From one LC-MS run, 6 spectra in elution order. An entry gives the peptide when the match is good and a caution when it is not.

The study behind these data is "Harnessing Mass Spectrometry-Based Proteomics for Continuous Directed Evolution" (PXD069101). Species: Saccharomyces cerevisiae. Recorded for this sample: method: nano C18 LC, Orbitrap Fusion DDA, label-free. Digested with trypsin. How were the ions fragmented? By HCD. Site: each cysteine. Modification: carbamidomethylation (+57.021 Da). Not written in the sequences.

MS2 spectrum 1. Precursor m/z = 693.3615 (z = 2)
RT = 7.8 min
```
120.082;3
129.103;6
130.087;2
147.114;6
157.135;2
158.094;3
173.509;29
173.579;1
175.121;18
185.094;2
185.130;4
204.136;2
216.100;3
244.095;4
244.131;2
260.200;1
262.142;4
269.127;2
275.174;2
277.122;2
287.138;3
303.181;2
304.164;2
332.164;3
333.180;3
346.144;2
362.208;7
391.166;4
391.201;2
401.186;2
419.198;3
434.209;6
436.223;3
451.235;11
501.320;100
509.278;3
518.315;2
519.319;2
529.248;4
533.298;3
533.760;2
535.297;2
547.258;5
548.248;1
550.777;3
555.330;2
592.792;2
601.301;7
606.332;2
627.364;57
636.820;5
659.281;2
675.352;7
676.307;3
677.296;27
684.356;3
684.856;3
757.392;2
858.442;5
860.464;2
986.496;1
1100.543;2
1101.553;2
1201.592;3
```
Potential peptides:
1) IATNQTSHSLADK, 90%
Identified fragments: 129.103 y1-H2O, 130.087 y1-NH3, 147.114 y1, 157.135 a2, 185.130 b2, 244.131 y2-H2O, 262.142 y2, 333.180 y3, 533.298 y5, 550.777 y10 2+, 592.792 y11-NH3 2+, 601.301 y11 2+, 636.820 y12 2+, 684.356 prec-H2O 2+, 684.856 prec-H2O 2+ isotope, 757.392 y7, 858.442 y8, 986.496 y9, 1100.543 y10, 1101.553 y10 isotope, 1201.592 y11

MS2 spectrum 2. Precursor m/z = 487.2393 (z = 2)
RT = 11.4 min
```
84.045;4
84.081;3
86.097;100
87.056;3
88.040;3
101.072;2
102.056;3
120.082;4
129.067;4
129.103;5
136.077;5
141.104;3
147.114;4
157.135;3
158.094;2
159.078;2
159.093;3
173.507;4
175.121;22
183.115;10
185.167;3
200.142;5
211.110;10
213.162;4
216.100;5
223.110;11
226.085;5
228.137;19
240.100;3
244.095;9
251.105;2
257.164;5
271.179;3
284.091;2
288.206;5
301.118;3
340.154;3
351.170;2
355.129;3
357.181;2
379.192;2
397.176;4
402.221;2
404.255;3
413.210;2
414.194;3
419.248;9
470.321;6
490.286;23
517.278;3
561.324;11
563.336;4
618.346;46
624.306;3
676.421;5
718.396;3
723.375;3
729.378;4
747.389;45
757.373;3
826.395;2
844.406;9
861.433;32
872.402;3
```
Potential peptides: none found

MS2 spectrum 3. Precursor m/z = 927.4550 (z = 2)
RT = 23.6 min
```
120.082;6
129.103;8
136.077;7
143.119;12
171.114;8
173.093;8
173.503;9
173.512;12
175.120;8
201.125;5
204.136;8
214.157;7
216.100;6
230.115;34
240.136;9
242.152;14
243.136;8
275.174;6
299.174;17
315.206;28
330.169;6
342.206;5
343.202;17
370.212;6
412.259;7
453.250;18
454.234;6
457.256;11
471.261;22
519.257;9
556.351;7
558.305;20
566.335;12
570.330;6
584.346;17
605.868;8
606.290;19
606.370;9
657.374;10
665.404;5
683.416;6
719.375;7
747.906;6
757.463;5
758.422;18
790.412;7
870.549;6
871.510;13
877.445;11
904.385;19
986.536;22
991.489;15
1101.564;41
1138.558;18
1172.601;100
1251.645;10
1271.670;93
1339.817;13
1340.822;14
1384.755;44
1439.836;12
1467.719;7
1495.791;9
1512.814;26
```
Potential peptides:
1) GSLESELFNSAISGNNSK, 90%
Identified fragments: 120.082 Imm-F, 129.103 y1-H2O, 240.136 b3-H2O, 519.257 y5, 606.290 y6, 719.375 y7, 790.412 y8, 877.445 y9, 991.489 y10, 1138.558 y11, 1251.645 y12, 1467.719 y14

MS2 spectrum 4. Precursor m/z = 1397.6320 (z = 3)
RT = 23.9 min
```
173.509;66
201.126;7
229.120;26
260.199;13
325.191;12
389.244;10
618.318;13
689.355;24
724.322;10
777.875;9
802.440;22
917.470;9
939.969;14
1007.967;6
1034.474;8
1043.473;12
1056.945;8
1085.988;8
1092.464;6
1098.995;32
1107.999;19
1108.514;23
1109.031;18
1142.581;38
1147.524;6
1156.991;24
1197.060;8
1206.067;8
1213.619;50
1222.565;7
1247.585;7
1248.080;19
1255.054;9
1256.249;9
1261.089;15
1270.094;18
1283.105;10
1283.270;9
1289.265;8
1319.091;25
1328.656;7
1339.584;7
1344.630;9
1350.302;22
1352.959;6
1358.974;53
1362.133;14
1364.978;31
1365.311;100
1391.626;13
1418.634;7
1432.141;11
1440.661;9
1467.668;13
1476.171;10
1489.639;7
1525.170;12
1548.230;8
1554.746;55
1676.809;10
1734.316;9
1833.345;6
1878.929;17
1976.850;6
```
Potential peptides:
1) VEVT(+79.97)SEDEKELESAAYDHAEPVQPEDAPQDIANDELK, 80%
2) VEVTS(+79.97)EDEKELESAAYDHAEPVQPEDAPQDIANDELK, 10%
Identified fragments, assuming the first: 201.126 a2, 229.120 b2, 260.199 y2, 325.191 int(PVQ), 389.244 y3, 618.318 y5, 689.355 y6, 777.875 y14 2+, 802.440 y7, 917.470 y8, 939.969 y17 2+, 1007.967 b18-H3PO4 2+, 1043.473 b19-H3PO4 2+, 1056.945 b18 2+, 1092.464 b19 2+, 1107.999 b20-H3PO4 2+, 1142.581 y10, 1156.991 b20 2+, 1206.067 b22-H3PO4 2+, 1213.619 y11, 1247.585 y22 2+, 1248.080 y22 2+ isotope, 1255.054 b22 2+, 1270.094 b23-H3PO4 2+, 1283.105 y23 2+, 1319.091 b23 2+, 1328.656 y12, 1339.584 b11, 1362.133 y25 2+, 1364.978 prec-H3PO4 3+, 1365.311 prec-H3PO4 3+ isotope, 1391.626 prec-H2O 3+, 1432.141 b25 2+, 1440.661 y13-NH3, 1476.171 b27-H3PO4 2+, 1489.639 b26 2+, 1525.170 b27 2+, 1554.746 y14, 1833.345 y33-NH3 2+, 1878.929 y17

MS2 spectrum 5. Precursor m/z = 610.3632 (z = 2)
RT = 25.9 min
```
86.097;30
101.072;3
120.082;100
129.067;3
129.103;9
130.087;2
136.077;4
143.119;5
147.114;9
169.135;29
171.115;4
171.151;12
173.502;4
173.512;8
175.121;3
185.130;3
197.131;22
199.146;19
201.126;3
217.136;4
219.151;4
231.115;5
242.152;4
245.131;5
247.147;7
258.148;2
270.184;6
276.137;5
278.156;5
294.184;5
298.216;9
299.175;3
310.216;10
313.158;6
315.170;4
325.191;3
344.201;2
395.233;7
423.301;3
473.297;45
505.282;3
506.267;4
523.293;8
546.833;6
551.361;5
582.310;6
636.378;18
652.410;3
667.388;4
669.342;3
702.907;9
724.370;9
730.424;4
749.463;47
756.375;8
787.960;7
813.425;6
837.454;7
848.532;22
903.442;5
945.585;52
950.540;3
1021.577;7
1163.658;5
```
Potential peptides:
1) VVALLSEFVSR, 50%
Identified fragments: 86.097 Imm-L/I, 120.082 Imm-F, 171.151 a2, 175.121 y1, 199.146 b2, 270.184 b3, 298.216 int(ALL), 724.370 y6, 837.454 y7, 950.540 y8, 1021.577 y9

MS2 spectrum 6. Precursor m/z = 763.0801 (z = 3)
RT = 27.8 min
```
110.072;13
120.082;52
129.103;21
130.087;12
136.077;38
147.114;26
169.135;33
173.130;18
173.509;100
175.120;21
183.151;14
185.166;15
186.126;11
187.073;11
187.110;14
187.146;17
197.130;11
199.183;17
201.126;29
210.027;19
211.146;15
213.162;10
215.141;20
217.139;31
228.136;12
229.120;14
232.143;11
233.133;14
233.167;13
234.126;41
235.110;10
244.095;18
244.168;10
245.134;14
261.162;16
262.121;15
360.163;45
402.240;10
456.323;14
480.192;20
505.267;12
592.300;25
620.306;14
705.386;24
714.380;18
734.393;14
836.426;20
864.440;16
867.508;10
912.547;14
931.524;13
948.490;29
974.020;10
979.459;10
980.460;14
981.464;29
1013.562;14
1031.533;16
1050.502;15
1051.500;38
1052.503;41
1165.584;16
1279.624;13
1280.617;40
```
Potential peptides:
1) NFYEDEKLVHVIDDIPLVK picked at isotope +1, 70%
Identified fragments: 110.072 Imm-H, 120.082 Imm-F, 129.103 y1-H2O, 130.087 y1-NH3, 136.077 Imm-Y, 147.114 y1, 234.126 a2, 262.121 b2, 456.323 y4, 912.547 y8, 931.524 y16 2+